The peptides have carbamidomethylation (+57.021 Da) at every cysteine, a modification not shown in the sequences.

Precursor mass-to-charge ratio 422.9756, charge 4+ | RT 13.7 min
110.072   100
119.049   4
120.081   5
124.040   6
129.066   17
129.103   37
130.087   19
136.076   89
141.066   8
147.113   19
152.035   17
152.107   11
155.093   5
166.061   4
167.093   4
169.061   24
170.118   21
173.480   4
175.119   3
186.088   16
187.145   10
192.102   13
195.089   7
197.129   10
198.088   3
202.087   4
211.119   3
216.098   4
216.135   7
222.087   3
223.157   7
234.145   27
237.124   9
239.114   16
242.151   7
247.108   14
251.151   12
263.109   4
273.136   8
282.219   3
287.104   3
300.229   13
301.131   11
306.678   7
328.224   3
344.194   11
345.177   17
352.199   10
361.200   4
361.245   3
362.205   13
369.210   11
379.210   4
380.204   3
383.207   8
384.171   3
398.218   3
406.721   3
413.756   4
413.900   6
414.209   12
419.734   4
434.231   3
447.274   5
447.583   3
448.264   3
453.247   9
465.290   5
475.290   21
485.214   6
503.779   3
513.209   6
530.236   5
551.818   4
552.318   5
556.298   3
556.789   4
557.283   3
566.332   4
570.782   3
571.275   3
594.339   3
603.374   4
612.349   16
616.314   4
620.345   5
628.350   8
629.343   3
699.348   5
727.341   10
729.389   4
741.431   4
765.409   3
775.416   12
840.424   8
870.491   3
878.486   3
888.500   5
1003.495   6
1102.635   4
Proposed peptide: GQYTHK(hib)IYHLQSK (probable)
Modifications: hydroxyisobutyrylation on K6; Elemental formula: C77H117N21O22; Backbone bonds with an ion: 11 of 12; Source protein: Phosphatidylinositol transfer protein alpha isoform (Pitpna, P53810); Position in protein: 56-68; Observed mass: 1687.873 Da; Residues whose order the peaks leave open: G1-Q2
Assignments: 110.072: imm. H; 129.103: y1-H2O; 130.087: y1-NH3; 136.076: imm. Y; 147.113: y1; 169.061: b2-NH3; 186.088: b2; 198.088: QS-H2O internal; 211.119: TH-CO internal; 216.098: QS internal; 216.135: y2-H2O; 223.157: HL-CO internal; 234.145: y2; 239.114: TH internal; 242.151: LQ internal; 251.151: HL internal; 273.136: YH-CO internal; 300.229: K(hib)I-CO internal; 301.131: YH internal; 306.678: y5++; 328.224: K(hib)I internal; 344.194: y3-H2O; 345.177: y3-NH3; 352.199: HK(hib) internal; 362.205: y3; 379.210: HLQ internal; 413.900: y9+++; 447.583: y10+++; 453.247: THK(hib) internal; 475.290: y4; 530.236: QYTH internal; 551.818: y8++; 552.318: y8++ iso1; 566.332: THK(hib)I internal; 594.339: y5-H2O; 612.349: y5; 616.314: YTHK(hib) internal; 620.345: y9++; 628.350: HK(hib)IY internal; 775.416: y6; 870.491: y7-H2O; 888.500: y7; 1102.635: y8

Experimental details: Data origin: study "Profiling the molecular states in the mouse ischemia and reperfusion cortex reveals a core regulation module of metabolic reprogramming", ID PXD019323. The sample derives from Mus musculus. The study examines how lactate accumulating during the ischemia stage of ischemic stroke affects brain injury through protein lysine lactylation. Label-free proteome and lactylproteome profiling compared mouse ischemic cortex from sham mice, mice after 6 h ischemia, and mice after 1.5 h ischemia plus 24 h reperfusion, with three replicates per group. Enzymatic digestion was performed using trypsin. Measured on Q Exactive Plus (HCD).